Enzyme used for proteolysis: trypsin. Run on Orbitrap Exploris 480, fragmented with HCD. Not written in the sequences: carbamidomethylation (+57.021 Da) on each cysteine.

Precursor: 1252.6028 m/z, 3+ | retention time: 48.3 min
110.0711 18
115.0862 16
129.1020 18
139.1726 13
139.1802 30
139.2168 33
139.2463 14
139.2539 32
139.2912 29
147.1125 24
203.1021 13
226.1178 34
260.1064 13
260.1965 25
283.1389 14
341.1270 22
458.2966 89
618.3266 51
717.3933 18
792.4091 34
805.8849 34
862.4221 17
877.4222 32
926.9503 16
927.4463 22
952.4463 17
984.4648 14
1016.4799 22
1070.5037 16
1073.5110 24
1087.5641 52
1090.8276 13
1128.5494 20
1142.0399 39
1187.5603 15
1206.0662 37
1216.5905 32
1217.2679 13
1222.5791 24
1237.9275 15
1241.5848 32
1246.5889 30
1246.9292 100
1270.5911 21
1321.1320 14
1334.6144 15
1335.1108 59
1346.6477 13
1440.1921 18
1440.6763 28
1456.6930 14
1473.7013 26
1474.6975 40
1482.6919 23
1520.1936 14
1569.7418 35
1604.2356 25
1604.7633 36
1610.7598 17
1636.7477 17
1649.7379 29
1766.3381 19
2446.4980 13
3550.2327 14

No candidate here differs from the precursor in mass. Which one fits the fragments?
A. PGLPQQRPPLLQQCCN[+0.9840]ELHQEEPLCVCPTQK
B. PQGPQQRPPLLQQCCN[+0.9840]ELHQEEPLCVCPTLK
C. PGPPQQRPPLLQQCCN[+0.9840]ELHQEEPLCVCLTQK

Option: B; peptide: PQGPQQRPPLLQQCCN[+0.9840]ELHQEEPLCVCPTLK.

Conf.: strong
Other contenders: PQGPQQRPPLLQ[+0.9840]QCCNELHQEEPLCVCPTLK - very weak
Peak identities under the best match:
* 110.0711 = immonium H
* 129.1020 = y1-18
* 147.1125 = y1
* 226.1178 = b2
* 260.1064 = CV internal
* 260.1965 = y2
* 283.1389 = b3
* 458.2966 = y4
* 618.3266 = y5
* 717.3933 = y6
* 792.4091 = b7
* 805.8849 = y13^2
* 862.4221 = y14^2
* 877.4222 = y7
* 926.9503 = y15^2
* 927.4463 = y15^2 isotope
* 952.4463 = b16^2
* 984.4648 = y16^2
* 1073.5110 = b18^2
* 1087.5641 = y9
* 1142.0399 = b19^2
* 1206.0662 = b20^2
* 1216.5905 = y10
* 1246.5889 = prec-18^3
* 1246.9292 = prec-17^3
* 1270.5911 = b21^2
* 1335.1108 = b22^2
* 1440.1921 = b24^2
* 1456.6930 = y12-17
* 1473.7013 = y12
* 1474.6975 = y12 isotope
* 1482.6919 = y24^2
* 1520.1936 = b25^2
* 1569.7418 = b26^2
* 1610.7598 = y13
* 1649.7379 = b27^2